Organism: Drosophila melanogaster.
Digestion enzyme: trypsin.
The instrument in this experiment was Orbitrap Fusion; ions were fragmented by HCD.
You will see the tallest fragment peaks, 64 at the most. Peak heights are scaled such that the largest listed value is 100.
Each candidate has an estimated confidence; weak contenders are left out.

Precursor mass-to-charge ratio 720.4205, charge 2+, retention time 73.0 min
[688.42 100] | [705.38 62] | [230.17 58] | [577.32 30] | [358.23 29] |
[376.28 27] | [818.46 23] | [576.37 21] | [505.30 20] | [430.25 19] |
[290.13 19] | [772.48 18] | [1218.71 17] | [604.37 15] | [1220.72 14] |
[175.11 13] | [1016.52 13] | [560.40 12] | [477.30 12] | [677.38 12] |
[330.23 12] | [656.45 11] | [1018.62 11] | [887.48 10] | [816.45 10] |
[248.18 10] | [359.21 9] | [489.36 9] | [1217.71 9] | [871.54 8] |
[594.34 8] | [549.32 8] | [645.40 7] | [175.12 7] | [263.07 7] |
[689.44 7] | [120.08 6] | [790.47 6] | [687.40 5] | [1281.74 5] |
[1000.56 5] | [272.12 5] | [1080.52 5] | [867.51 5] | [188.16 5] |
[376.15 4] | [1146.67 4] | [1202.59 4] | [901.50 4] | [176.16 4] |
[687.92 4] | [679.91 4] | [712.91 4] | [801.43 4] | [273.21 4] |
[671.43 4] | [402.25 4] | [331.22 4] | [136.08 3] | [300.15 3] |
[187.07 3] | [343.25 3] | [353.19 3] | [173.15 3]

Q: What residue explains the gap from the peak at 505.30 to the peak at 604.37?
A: Observed difference: 99.07. Matching residue: valine (V). Residue mass: 99.07.

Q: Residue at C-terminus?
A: Lysine, written K.

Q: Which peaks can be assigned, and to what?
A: y1 (376.28) | y2 (489.36) | y3 (560.40) | y4 (689.44) | b1 (358.23) | b2 (505.30) | b3 (604.37) | y4-H2O (671.43) | y5-CH4SO (772.48) | y5-H2O (818.46) | y6-CH4SO (871.54) | y7-CH4SO (1018.62) | b4-CH4SO (687.40) | b5-CH4SO (816.45) | b6-CH4SO (887.48) | b7-CH4SO (1000.56) | a1 (330.23) | a2 (477.30) | a3 (576.37) | prec-CH4SO++ (688.42) | internal VM[Oxidation]E (376.15) | imm F (120.08) | tag ion (230.17)

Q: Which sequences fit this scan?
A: [TMT6plex]-QFVM[Oxidation]EALK[TMT6plex]
Reliability: very strong

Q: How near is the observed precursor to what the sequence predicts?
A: Calc. m/z 720.4203, error +0.3 ppm.

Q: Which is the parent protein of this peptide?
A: Ryanodine receptor (RyR, Q24498), residues 1910 to 1917.